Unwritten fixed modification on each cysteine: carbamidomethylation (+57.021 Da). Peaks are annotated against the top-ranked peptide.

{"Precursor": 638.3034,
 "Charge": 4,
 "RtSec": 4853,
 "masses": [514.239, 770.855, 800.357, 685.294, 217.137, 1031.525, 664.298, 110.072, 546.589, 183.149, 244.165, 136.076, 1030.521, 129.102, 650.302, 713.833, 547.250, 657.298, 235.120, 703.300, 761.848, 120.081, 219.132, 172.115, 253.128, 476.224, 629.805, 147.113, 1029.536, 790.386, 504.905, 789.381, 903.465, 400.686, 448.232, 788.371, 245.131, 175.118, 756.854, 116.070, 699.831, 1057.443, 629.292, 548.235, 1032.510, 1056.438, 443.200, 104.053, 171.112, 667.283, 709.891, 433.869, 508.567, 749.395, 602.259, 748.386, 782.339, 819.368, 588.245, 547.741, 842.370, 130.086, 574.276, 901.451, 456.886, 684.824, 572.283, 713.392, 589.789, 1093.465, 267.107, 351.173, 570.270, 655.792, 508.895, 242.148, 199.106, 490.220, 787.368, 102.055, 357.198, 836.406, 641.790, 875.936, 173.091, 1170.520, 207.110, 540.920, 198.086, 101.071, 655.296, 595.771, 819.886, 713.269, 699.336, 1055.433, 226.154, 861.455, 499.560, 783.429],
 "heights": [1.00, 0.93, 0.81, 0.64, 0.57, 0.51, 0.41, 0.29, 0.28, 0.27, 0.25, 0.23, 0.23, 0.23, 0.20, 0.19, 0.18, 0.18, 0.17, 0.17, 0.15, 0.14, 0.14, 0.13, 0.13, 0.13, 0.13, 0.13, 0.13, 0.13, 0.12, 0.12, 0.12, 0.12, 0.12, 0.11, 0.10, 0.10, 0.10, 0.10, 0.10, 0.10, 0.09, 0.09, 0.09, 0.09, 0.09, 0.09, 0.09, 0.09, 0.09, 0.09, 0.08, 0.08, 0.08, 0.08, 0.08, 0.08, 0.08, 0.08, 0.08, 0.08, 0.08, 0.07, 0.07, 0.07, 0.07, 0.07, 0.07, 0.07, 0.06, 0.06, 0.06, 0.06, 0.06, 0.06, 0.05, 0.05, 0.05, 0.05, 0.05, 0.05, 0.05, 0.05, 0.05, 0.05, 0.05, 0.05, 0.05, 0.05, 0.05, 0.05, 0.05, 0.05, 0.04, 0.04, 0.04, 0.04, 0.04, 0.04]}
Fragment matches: 116.070 y1 +P, 253.128 y2 +H, 602.259 y5 +GYE, 703.300 y6 +T, 800.357 y7 +P, 400.686 y7 2+, 570.270 y15 3+, 842.370 b8, 490.220 b9 2+ +H, 1093.465 b10 +N, 547.250 b10 2+, 595.771 b11 2+ +P, 664.298 b12 2+ +H, 443.200 b12 3+, 713.833 b13 2+ +V, 476.224 b13 3+, 770.855 b14 2+ +N, 514.239 b14 3+, 819.368 b15 2+ +P, 546.589 b15 3+, 875.936 b16 2+ +L, 235.120 y2-H2O, 685.294 y6-H2O, 782.339 y7-H2O, 655.296 b12-H2O 2+, 655.792 b12-NH3 2+, 761.848 b14-H2O 2+, 171.112 PT-CO internal, 199.106 PT internal, 267.107 EH internal, 448.232 NPHV internal, 548.235 PTGYE internal, 102.055 imm(E), 110.072 imm(H), 120.081 imm(F), 136.076 imm(Y)
Candidate: GDGNHTLFHNPHVNPLPTGYEHP [near certain]
Precursor error: +0.3 ppm | Explained intensity: 52% | Backbone bonds with an ion: 13 of 22 | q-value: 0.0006 | Protein match: Cytochrome c oxidase subunit 6A2, mitochondrial (Cox6a2, P43023) | Residues the ladder does not order: G1-F8, G19-E21

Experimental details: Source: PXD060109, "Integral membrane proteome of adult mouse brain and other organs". The biological material was derived from Mus musculus. The protein sample was treated with trypsin for digestion.